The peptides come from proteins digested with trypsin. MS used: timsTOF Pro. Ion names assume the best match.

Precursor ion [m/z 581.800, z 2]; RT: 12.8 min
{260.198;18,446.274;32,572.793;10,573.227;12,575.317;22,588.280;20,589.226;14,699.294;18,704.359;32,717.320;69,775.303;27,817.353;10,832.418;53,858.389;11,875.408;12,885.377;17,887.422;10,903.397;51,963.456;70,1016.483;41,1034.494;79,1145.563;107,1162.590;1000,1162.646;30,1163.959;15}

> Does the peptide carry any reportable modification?
No modification to report.

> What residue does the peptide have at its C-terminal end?
Lysine (K).

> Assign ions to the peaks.
1162.590  prec
1034.494  y8
963.456  y7
717.320  b6
832.418  y6
903.397  b7
1016.483  b8
704.359  y5
446.274  y3
575.317  y4
588.280  b5
260.198  y2
573.227  internal-QEEW
875.408  a7
572.793  prec-H2O++

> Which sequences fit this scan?
KAMQEEWLK 0.99

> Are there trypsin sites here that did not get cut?
Uncut after K1; total 1.

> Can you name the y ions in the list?
y2, y3, y4, y5, y6, y7 and y8.

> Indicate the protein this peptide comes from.
EF hand (AMLFYP55_00593, A0A6N2TU16), residues 135 to 143 (shared; other genes: 2).

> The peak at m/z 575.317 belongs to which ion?
The signal at m/z 575.317 is annotated y4: the last 4 residues (EWLK), charge 1+.